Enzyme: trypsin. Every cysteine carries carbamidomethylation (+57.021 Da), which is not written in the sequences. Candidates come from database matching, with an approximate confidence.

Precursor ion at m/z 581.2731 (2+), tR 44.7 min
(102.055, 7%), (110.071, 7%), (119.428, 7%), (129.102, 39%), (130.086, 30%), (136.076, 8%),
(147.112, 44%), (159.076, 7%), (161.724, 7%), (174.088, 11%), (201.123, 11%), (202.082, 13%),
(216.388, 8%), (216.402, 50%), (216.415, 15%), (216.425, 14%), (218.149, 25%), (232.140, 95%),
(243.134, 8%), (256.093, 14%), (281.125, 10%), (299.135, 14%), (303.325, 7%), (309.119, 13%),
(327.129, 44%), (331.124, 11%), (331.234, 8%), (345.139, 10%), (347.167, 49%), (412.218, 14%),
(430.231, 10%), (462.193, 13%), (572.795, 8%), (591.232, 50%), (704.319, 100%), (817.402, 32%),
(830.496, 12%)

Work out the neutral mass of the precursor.
1160.532 Da. Working: subtract the proton mass 1.00728 from the m/z, then multiply by 2.

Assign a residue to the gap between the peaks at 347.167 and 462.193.
The gap comes to 115.026. The residue that fits is aspartate (D), residue mass 115.027.

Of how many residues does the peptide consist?
It has 11 residues.

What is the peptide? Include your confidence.
EGSAIIEDN[Deamidated]GR, 99%

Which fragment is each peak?
102.055  a1
159.076  a2
232.140  y2
243.134  int IE
256.093  b3-H2O
327.129  b4-H2O
345.139  b4
347.167  y3
462.193  y4
591.232  y5
704.319  y6
817.402  y7